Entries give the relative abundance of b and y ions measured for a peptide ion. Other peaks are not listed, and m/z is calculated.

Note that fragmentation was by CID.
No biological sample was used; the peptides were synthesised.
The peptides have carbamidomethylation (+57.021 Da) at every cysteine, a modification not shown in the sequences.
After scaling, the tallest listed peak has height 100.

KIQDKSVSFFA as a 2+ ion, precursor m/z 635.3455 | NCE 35
237.123;35.5 [y2]
242.186;10.0 [b2]
350.703;1.1 [b6++]
370.245;17.8 [b3]
384.192;7.8 [y3]
393.213;2.2 [y7++]
400.237;2.2 [b7++]
443.753;4.4 [b8++]
450.727;21.1 [y8++]
471.224;11.1 [y4]
485.272;50.0 [b4]
514.756;7.8 [y9++]
517.287;37.8 [b9++]
570.292;8.9 [y5]
571.298;14.4 [y10++]
590.822;100.0 [b10++]
613.367;57.8 [b5]
657.324;5.6 [y6]
700.399;11.1 [b6]
785.419;42.2 [y7]
799.467;41.1 [b7]
886.499;26.7 [b8]
900.446;21.1 [y8]
1028.505;35.5 [y9]
1033.568;52.2 [b9]
1141.589;35.5 [y10]

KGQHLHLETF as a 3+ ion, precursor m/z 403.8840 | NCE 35
166.086;17.0 [y1]
267.134;8.0 [y2]
351.196;2.0 [b6++]
407.738;3.0 [b7++]
472.259;37.0 [b8++]
509.261;2.0 [y4]
522.783;100.0 [b9++]
541.275;2.0 [y9++]

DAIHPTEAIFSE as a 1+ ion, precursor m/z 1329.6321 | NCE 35
437.214;14.0 [b4]
534.267;2.0 [b5]
566.282;1.0 [y5]
635.315;4.0 [b6]
764.357;23.0 [b7]
796.372;6.0 [y7]
835.394;58.0 [b8]
893.425;54.0 [y8]
948.479;100.0 [b9]
1030.484;26.0 [y9]
1095.547;78.0 [b10]
1143.568;7.0 [y10]
1182.579;36.0 [b11]
1214.605;24.0 [y11]

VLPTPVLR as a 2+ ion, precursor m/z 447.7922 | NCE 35
213.160;14.0 [b2]
341.716;100.0 [y6++]
484.324;4.0 [y4]
682.425;38.0 [y6]

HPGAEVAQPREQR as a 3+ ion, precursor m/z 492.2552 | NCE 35
235.119;45.8 [b2]
303.178;25.0 [y2]
586.794;16.7 [b11++]
592.313;12.5 [y10++]
620.823;100.0 [y11++]
669.350;66.7 [y12++]

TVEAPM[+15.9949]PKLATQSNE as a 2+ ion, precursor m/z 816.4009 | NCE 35
262.103;4.2 [y2]
330.166;15.5 [b3]
349.135;18.3 [y3]
401.203;19.7 [b4]
435.723;2.8 [b8++]
445.733;4.2 [y8++]
477.194;9.9 [y4]
494.259;2.8 [y9++]
498.256;5.6 [b5]
527.784;7.0 [b10++]
567.777;4.2 [y10++]
578.242;36.6 [y5]
616.303;100.0 [y11++]
642.337;16.9 [b12++]
645.291;28.2 [b6]
649.279;15.5 [y6]
651.822;87.3 [y12++]
685.853;12.7 [b13++]
716.343;73.2 [y13++]
742.344;50.7 [b7]
762.363;12.7 [y7]
765.877;11.3 [y14++]
870.439;4.2 [b8]
890.458;2.8 [y8]
983.523;22.5 [b9]
987.511;63.4 [y9]
1054.560;46.5 [b10]
1134.546;5.6 [y10]
1155.608;29.6 [b11]
1231.599;94.4 [y11]
1283.666;63.4 [b12]
1302.636;28.2 [y12]
1370.698;25.3 [b13]
1431.678;8.5 [y13]